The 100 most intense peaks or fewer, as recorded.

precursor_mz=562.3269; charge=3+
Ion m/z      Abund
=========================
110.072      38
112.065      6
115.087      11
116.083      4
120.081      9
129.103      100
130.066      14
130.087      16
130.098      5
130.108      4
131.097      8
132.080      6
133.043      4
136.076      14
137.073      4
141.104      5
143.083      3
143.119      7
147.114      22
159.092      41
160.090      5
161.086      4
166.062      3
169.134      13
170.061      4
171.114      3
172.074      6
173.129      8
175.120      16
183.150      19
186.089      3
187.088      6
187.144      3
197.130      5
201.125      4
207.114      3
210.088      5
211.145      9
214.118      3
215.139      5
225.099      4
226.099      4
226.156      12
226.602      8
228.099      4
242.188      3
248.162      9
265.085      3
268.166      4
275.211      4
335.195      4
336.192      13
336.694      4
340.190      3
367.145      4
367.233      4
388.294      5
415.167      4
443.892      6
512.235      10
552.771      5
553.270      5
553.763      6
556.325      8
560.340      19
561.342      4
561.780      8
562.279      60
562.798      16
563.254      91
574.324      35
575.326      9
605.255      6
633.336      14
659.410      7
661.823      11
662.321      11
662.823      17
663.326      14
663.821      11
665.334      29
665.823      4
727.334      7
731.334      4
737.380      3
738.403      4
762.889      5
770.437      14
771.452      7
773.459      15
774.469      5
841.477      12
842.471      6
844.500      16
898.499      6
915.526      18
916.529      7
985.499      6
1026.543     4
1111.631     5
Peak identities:
- 147.114: y1
- 275.211: y2
- 388.294: y3
- 560.340: y5
- 659.410: y6
- 773.459: y7
- 844.500: y8
- 915.526: y9
- 1111.631: y11
- 556.325: y11^2+
- 159.092: b3^2+
- 574.324: b6
- 336.192: b7^2+
- 770.437: b8
- 841.477: b9
- 1026.543: b11
- 129.103: y1-18
- 130.087: y1-17
- 898.499: y9-17
- 268.166: VAP internal
- 367.233: VAPV internal
- 336.694: b7^2+ iso1
- 561.342: y5 iso1
- 575.326: b6 iso1
- 774.469: y7 iso1
- 916.529: y9 iso1
Candidates, best first: {"KSTSVAPVAANVGDLKK": "secure, 99%"}
Modified residues: none | Molecular formula: C73H129N21O24 | Theoretical neutral mass: 1683.9519 Da | Explained intensity: 36% | Bond coverage: 11 of 16 | Observed mass: 1683.959 Da

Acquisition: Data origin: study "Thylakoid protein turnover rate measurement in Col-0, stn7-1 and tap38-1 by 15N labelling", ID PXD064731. Taxon: Arabidopsis thaliana. The sample: strain: Col-0; genotype: wild type; treatment: 15N metabolic labelling. Proteolysis was carried out with trypsin. Instrument and fragmentation method: Orbitrap Exploris 240, HCD.